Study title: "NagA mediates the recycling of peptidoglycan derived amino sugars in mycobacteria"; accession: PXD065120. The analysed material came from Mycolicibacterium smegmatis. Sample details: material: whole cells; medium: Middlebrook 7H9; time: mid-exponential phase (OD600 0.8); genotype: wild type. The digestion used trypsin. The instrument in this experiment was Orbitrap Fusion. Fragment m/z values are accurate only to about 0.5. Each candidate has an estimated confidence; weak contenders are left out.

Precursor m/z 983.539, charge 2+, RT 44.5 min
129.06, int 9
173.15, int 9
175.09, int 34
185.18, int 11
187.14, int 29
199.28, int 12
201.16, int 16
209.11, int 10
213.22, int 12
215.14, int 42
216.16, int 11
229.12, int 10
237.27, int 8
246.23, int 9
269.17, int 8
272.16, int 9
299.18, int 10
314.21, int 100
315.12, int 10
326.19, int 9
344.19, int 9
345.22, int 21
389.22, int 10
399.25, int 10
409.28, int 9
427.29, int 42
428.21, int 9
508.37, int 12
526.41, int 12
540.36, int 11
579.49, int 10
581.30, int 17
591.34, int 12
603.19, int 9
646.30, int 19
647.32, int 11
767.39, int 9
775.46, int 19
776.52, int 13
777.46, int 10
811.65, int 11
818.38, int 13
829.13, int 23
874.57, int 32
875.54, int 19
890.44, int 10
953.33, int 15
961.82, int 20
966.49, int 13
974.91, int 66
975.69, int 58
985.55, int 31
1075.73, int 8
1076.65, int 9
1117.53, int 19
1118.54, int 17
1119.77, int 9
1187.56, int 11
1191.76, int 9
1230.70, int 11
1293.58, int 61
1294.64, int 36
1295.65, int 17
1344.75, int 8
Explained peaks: 173.15 (a2), 175.09 (y1), 201.16 (b2), 229.12 (y2-NH3), 246.23 (y2), 314.21 (b3), 345.22 (y3), 399.25 (a4), 409.28 (b4-H2O), 427.29 (b4), 428.21 (b4 M+1), 508.37 (b5-H2O), 526.41 (b5), 646.30 (y6), 775.46 (y7), 874.57 (y16-H2O^2+), 890.44 (y8), 974.91 (parent-H2O^2+), 1076.65 (b10), 1187.56 (y11-NH3), 1191.76 (b11)
Likeliest peptide: SILLVVHTGRDEATEVAR
ID confidence: near certain
Mods: none
Formula: C84H144N26O28
Calculated monoisotopic mass: 1965.0643 Da
Matched intensity: 40%
Bond coverage: 10 of 17
Precursor neutral mass: 1965.063 Da
Order not shown by the fragments: S1-I2, V6-R10, A13-E15